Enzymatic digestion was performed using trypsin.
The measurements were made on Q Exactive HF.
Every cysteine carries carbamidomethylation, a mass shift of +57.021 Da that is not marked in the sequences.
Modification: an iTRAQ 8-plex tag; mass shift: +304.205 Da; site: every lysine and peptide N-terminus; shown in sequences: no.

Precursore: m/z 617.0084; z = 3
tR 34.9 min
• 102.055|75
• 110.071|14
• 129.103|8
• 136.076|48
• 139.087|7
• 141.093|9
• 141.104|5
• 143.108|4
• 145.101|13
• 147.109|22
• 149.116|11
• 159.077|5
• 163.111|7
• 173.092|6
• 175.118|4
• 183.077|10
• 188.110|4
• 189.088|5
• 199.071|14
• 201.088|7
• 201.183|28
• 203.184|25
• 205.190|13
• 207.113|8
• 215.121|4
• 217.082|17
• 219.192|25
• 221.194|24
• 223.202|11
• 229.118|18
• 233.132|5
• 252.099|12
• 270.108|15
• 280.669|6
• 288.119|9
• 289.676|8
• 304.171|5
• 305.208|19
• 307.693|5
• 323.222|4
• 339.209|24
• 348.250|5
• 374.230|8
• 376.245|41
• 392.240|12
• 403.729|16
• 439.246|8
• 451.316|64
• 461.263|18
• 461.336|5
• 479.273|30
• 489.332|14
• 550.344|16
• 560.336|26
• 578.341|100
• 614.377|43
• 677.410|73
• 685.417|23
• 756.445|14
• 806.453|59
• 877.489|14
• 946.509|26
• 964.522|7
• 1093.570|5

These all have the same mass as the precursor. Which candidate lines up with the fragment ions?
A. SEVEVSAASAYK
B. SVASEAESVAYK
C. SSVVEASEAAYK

Selected: C, SSVVEASEAAYK.

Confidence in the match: confident, 99%
Labelled peaks:
m/z 451.316: y1
m/z 614.377: y2
m/z 307.693: y2++
m/z 685.417: y3
m/z 756.445: y4
m/z 392.240: b1
m/z 479.273: b2
m/z 578.341: b3
m/z 677.410: b4
m/z 806.453: b5
m/z 877.489: b6
m/z 964.522: b7
m/z 1093.570: b8
m/z 461.263: b2-H2O
m/z 560.336: b3-H2O
m/z 946.509: b7-H2O
m/z 550.344: a3
m/z 159.077: internal-AS
m/z 173.092: internal-EA-CO
m/z 183.077: internal-EA-H2O
m/z 199.071: internal-SE-H2O
m/z 201.088: internal-EA
m/z 217.082: internal-SE
m/z 229.118: internal-VE
m/z 270.108: internal-EAS-H2O
m/z 288.119: internal-EAS
m/z 102.055: immonium E
m/z 136.076: immonium Y